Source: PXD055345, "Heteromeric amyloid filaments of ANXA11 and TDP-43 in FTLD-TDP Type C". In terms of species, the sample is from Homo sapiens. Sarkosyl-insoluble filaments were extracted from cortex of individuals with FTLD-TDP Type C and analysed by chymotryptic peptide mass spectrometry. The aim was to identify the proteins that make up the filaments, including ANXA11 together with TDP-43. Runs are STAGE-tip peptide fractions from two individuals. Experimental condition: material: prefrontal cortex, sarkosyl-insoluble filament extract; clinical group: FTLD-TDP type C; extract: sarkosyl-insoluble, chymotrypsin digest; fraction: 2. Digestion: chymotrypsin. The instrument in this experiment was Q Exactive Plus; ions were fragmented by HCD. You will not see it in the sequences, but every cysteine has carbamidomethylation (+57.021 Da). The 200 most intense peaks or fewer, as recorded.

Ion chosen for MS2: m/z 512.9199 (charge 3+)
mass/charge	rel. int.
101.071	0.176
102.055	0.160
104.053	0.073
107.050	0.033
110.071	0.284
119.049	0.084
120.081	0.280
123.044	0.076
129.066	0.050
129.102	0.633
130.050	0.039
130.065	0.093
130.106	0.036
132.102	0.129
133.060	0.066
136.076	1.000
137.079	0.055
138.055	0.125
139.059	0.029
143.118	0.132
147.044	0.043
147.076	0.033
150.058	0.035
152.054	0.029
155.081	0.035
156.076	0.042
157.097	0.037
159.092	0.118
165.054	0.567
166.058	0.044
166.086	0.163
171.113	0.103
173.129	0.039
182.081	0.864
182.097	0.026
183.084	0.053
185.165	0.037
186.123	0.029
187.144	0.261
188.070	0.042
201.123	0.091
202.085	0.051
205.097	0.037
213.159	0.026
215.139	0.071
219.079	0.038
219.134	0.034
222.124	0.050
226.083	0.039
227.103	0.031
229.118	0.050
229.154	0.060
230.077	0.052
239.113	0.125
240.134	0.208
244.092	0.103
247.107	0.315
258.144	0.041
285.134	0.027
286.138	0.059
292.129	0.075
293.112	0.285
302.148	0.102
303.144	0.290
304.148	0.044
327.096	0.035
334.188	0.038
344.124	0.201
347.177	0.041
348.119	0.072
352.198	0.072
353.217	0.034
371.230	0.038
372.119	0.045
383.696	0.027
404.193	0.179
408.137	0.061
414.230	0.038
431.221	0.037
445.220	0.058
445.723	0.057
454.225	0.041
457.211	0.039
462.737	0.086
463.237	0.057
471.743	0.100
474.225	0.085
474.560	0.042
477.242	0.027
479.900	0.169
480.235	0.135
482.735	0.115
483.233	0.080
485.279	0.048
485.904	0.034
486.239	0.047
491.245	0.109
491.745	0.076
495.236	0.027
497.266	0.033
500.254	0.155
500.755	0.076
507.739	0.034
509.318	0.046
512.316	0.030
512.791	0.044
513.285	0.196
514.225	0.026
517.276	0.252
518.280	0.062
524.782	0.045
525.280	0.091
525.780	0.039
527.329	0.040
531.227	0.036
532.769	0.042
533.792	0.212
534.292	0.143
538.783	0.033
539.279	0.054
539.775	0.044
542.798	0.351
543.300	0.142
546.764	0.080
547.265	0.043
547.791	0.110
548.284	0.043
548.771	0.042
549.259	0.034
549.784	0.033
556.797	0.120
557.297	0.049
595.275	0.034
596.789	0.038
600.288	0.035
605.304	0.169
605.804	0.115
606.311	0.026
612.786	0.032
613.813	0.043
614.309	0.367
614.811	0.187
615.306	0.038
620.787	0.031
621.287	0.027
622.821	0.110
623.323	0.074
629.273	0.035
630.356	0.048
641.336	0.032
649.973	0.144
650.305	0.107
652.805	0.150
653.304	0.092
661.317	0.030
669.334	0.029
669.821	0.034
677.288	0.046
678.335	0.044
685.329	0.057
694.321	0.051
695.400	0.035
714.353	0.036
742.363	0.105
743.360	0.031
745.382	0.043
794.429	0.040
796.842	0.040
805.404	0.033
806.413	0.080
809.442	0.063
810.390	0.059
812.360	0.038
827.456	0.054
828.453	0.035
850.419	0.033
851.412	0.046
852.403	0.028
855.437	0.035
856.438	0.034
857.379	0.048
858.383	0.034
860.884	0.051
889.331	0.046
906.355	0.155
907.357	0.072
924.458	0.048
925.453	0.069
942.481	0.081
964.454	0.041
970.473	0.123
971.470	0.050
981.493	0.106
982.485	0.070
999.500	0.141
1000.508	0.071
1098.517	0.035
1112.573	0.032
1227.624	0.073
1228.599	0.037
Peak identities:
182.081 y1
595.275 y5
258.144 b2
371.230 b3
527.329 b4
827.456 b6
414.230 b6 2+
942.481 b7
471.743 b7 2+
999.500 b8
500.254 b8 2+
1112.573 b9
556.797 b9 2+
1227.624 b10
614.309 b10 2+
678.335 b11 2+
292.129 y2-H2O
293.112 y2-NH3
408.137 y3-NH3
240.134 b2-H2O
353.217 b3-H2O
509.318 b4-H2O
695.400 b5-H2O
809.442 b6-H2O
924.458 b7-H2O
925.453 b7-NH3
462.737 b7-H2O 2+
981.493 b8-H2O
491.245 b8-H2O 2+
547.791 b9-H2O 2+
548.284 b9-NH3 2+
605.304 b10-H2O 2+
669.334 b11-H2O 2+
669.821 b11-NH3 2+
102.055 a1
286.138 internal-DGL
101.071 immonium Q
136.076 immonium Y
159.092 immonium W
137.079 immonium Y isotope
183.084 y1 isotope
463.237 b7-H2O 2+ isotope
491.745 b8-H2O 2+ isotope
500.755 b8 2+ isotope
557.297 b9 2+ isotope
605.804 b10-H2O 2+ isotope
606.311 b10-H2O 2+ 2nd isotope
614.811 b10 2+ isotope
828.453 b6 isotope
1000.508 b8 isotope
Proposed sequence: EKIRWNDGLDQY (99%)
Formula: C68H101N19O22
Error: +0.7 ppm
Share of listed intensity explained: 34%
Bond coverage: 9 of 11
Protein match: Bifunctional 3'-phosphoadenosine 5'-phosphosulfate synthase 2 (PAPSS2, O95340)
Residues whose order the peaks leave open: E1-K2, W5-N6